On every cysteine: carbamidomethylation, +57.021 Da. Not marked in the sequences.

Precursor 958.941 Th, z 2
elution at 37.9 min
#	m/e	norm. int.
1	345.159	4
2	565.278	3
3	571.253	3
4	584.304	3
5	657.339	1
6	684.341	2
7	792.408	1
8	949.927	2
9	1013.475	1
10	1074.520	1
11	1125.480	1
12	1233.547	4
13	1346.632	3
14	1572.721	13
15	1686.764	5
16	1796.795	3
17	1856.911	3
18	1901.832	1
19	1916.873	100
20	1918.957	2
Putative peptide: MVNPEICSGHLNFQDR [probable]
Molecular formula: C80H125N25O26S2; Cleavages seen: 6 of 15; Observed mass: 1915.867 Da; Peptide ends: one end was not made by the enzyme
Matched peaks:
b3	345.159
y4	565.278
b5	571.253
b6	684.341
y6	792.408
parent-H2O++	949.927
b10	1125.480
y10	1233.547
y11	1346.632
y13	1572.721
y14	1686.764
parent	1916.873

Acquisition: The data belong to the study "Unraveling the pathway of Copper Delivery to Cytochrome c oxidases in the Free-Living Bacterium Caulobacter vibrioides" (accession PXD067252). The sample comes from Caulobacter vibrioides NA1000. Conditions of this sample: strain: NA1000; material: whole cells. The proteins had been digested by trypsin. The peptides were measured on timsTOF Pro.